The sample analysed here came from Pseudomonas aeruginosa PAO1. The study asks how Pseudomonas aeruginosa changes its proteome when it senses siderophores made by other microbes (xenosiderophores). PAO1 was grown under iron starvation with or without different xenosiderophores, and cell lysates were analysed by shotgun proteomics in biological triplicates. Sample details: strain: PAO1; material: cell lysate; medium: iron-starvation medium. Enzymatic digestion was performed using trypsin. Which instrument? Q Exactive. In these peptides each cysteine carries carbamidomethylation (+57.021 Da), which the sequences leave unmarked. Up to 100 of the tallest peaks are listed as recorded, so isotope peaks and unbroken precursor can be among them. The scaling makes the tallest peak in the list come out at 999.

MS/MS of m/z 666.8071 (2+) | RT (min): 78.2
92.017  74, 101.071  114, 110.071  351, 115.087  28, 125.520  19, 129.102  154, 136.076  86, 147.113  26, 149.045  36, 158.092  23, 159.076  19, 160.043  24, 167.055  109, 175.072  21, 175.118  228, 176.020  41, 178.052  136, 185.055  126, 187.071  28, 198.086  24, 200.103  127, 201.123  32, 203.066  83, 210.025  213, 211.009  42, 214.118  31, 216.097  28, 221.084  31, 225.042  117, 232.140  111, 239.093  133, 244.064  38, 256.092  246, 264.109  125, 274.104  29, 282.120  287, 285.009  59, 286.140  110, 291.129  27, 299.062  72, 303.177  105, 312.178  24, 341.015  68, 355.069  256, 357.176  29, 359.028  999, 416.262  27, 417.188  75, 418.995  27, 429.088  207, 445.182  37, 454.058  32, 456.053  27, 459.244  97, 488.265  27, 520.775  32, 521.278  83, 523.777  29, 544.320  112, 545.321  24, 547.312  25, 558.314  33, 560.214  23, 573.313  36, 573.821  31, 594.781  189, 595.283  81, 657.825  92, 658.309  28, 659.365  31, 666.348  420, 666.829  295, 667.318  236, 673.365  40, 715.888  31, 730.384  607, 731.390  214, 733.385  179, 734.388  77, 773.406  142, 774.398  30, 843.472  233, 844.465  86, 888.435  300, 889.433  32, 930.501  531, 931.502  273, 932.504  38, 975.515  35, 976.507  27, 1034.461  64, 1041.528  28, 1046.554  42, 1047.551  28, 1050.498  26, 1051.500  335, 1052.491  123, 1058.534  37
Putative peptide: SGHYDNTVFHR
Conf.: very high, 99%
Modified residues: none
Explained intensity: 23%
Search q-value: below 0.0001
From protein: Peptidyl-prolyl cis-trans isomerase (ppiB, Q9I2U9)
Location: 33-43
Protein's organism: Pseudomonas aeruginosa
Neutral mass: 1331.600 Da
Stretches of unproven order: S1-G2
Identified fragments: 110.071: immonium H; 136.076: immonium Y; 158.092: y1-NH3; 175.118: y1; 264.109: b3-H2O; 282.120: b3; 312.178: y2; 417.188: a4; 445.182: b4; 459.244: y3; 558.314: y4; 560.214: b5; 594.781: y9++; 595.283: y9++ isotope; 659.365: y5; 773.406: y6; 888.435: y7; 889.433: y7 isotope; 1034.461: y8-NH3; 1051.500: y8
Looks chimeric with: DSAQSLGEQLAGR (2+), giving 203.066: b2; 232.140: y2; 274.104: b3; 303.177: y3; 416.262: y4; 544.320: y5; 673.365: y6; 730.384: y7; 843.472: y8; 930.501: y9